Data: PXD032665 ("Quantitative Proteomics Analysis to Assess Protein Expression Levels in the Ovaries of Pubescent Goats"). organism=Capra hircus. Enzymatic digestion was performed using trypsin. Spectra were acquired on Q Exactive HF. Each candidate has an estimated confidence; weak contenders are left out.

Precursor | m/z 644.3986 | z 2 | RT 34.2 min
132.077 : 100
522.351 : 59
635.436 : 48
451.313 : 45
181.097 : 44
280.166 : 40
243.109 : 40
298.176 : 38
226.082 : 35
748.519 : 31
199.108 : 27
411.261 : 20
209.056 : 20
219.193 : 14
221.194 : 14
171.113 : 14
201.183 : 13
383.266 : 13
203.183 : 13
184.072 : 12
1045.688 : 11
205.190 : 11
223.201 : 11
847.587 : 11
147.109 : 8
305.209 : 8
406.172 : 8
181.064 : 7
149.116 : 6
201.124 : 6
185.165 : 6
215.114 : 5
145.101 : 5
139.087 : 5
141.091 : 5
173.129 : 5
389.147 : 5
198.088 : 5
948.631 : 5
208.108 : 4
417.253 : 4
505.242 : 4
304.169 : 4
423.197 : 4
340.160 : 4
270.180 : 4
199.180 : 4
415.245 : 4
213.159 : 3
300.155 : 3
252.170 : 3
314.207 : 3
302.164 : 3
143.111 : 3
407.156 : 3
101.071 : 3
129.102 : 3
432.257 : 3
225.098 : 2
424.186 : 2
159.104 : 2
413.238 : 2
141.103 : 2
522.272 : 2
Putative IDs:
1. NQPTVIIAK[iTRAQ8plex], 99%
Mods: an iTRAQ 8-plex tag on K9; Formula: C51[13C]7H102N15[15N]O16; Calculated monoisotopic mass: 1286.7865 Da; Explained intensity: 49%; Bonds covered: 7 of 8; Species: Capra hircus; Measured neutral mass: 1286.783 Da; Residues the ladder does not order: N1-Q2
Peak labels:
132.077 : 100 (none)
522.351 : 59 (y2)
635.436 : 48 (y3)
451.313 : 45 (y1)
181.097 : 44 (none)
280.166 : 40 (PTV-H2O internal)
243.109 : 40 (b2)
298.176 : 38 (PTV internal)
226.082 : 35 (b2-NH3)
748.519 : 31 (y4)
199.108 : 27 (none)
411.261 : 20 (PTVI internal)
209.056 : 20 (none)
219.193 : 14 (none)
221.194 : 14 (none)
171.113 : 14 (none)
201.183 : 13 (none)
383.266 : 13 (none)
203.183 : 13 (none)
184.072 : 12 (none)
1045.688 : 11 (y7)
205.190 : 11 (none)
223.201 : 11 (none)
847.587 : 11 (y5)
147.109 : 8 (none)
305.209 : 8 (intact tag)
406.172 : 8 (none)
181.064 : 7 (none)
149.116 : 6 (none)
201.124 : 6 (none)
185.165 : 6 (none)
215.114 : 5 (a2)
145.101 : 5 (none)
139.087 : 5 (none)
141.091 : 5 (none)
173.129 : 5 (none)
389.147 : 5 (none)
198.088 : 5 (none)
948.631 : 5 (y6)
208.108 : 4 (none)
417.253 : 4 (none)
505.242 : 4 (none)
304.169 : 4 (none)
423.197 : 4 (b4-H2O)
340.160 : 4 (b3)
270.180 : 4 (none)
199.180 : 4 (none)
415.245 : 4 (none)
213.159 : 3 (none)
300.155 : 3 (none)
252.170 : 3 (none)
314.207 : 3 (TVI internal)
302.164 : 3 (none)
143.111 : 3 (none)
407.156 : 3 (none)
101.071 : 3 (imm. Q)
129.102 : 3 (none)
432.257 : 3 (none)
225.098 : 2 (b2-H2O)
424.186 : 2 (b4-NH3)
159.104 : 2 (none)
413.238 : 2 (none)
141.103 : 2 (none)
522.272 : 2 (none)